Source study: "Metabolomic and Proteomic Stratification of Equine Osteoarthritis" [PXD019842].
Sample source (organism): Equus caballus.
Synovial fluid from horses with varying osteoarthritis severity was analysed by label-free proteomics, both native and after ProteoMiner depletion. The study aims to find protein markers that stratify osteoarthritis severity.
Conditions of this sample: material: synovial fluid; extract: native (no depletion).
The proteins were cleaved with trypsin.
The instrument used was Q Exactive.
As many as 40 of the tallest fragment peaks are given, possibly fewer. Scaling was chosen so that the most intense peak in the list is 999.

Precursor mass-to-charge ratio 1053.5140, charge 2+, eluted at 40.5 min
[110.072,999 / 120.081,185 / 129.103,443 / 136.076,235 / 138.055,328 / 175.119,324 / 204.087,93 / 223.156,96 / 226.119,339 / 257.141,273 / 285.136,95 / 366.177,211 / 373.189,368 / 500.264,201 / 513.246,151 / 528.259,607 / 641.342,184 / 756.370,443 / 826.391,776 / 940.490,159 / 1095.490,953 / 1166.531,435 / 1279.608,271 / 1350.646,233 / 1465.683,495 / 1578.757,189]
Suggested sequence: [Carbamidomethyl]-VSFHLDALAPGDGGLYTC[Carbamidomethyl]R
Est. probability: 0.40
Alternatives: none close
Measured neutral mass: 2105.013 Da
Assignments: 175.119: y1 | 826.391: y7 | 1095.490: y10 | 1166.531: y11 | 1279.608: y12 | 1350.646: y13 | 1465.683: y14 | 1578.757: y15 | 528.259: b4 | 641.342: b5 | 756.370: b6 | 940.490: b8 | 226.119: b2-H2O | 373.189: b3-H2O | 129.103: a1 | 500.264: a4 | 257.141: FH-CO internal | 285.136: FH internal | 366.177: HLD internal | 513.246: FHLD internal | 110.072: immonium H | 120.081: immonium F | 136.076: immonium Y